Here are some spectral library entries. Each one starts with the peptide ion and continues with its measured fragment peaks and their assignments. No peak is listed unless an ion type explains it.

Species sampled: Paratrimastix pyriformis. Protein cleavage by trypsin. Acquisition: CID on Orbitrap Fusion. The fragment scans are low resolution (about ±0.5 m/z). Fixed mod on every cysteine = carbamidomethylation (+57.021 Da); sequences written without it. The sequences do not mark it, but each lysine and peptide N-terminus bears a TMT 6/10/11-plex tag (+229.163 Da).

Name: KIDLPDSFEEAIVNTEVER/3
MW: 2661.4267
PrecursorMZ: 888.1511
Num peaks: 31
408.38 999 b3++
464.82 154 b4++
570.77 432 b6++
614.33 124 b7++
633.23 100 y5
688.30 120 b8++
730.38 56 y6-NH3
747.34 388 y6
748.40 50 y6 isotope
752.22 202 b9++
815.61 197 b3
816.99 630 b10++
846.40 450 y7
847.31 112 y7 isotope
852.78 852 b11++
868.27 98 y15++
909.00 203 b12++
928.66 109 b4
958.48 91 b13++
959.50 448 y8
960.51 123 y8 isotope
1015.96 124 b14++
1030.54 198 y9
1130.83 92 b16++
1159.60 143 y10
1160.59 98 y10 isotope
1244.71 68 b18++
1288.74 86 y11
1522.82 143 y13
1523.79 104 y13 isotope
1847.99 67 y16
Confidence in the match: 0.99

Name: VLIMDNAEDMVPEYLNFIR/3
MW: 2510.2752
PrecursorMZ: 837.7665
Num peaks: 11
549.35 114 y4
615.88 417 b9++
681.35 172 b10++
730.88 741 b11++
763.32 138 y12++
798.97 156 y13++
1051.58 999 y8
1052.51 401 y8 isotope
1230.61 341 b9
1231.63 78 b9 isotope
1460.61 103 b11
Confidence in the match: 0.99

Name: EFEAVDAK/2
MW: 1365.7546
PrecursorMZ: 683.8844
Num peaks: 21
331.26 51 a1
359.23 136 b1
376.29 80 y1
447.29 964 y2
448.37 41 y2 isotope
478.24 31 a2
506.28 91 b2
562.33 163 y3
563.24 13 y3 isotope
635.30 296 b3
636.31 23 b3 isotope
661.33 130 y4
674.80 136 parent-H2O++
706.31 166 b4
732.41 212 y5
777.51 27 a5
805.42 168 b5
843.45 18 y6-H2O
861.49 103 y6
920.59 999 b6
1008.74 236 y7
Confidence in the match: 0.99

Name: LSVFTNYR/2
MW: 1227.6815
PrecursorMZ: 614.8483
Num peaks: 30
175.17 39 y1
315.28 205 a1
321.14 118 y2-NH3
338.32 69 y2
343.24 347 b1
402.23 38 a2
430.28 232 b2
435.15 73 y3-NH3
452.15 46 y3
501.25 113 a3
511.33 82 b3-H2O
529.33 389 b3
536.21 38 y4-NH3
553.29 82 y4
605.90 635 parent-H2O++
648.41 42 a4
676.31 405 b4
700.27 272 y5
701.35 26 y5 isotope
759.39 58 b5-H2O
777.46 285 b5
799.44 206 y6
868.34 44 y7-H2O
873.42 70 b6-H2O
886.47 999 y7
891.50 525 b6
892.60 50 b6 isotope
1026.48 98 a7
1036.55 25 b7-H2O
1054.74 273 b7
Confidence in the match: 0.99

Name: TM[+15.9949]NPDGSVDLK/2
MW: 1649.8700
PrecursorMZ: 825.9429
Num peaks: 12
376.26 132 y1
489.33 999 y2
490.27 93 y2 isotope
604.32 86 y3
804.28 791 b5
805.32 103 b5 isotope
817.00 329 parent-H2O++
847.43 846 y6
848.48 100 y6 isotope
1059.53 317 y8
1162.53 727 b9
1163.50 129 b9 isotope
Confidence in the match: 0.99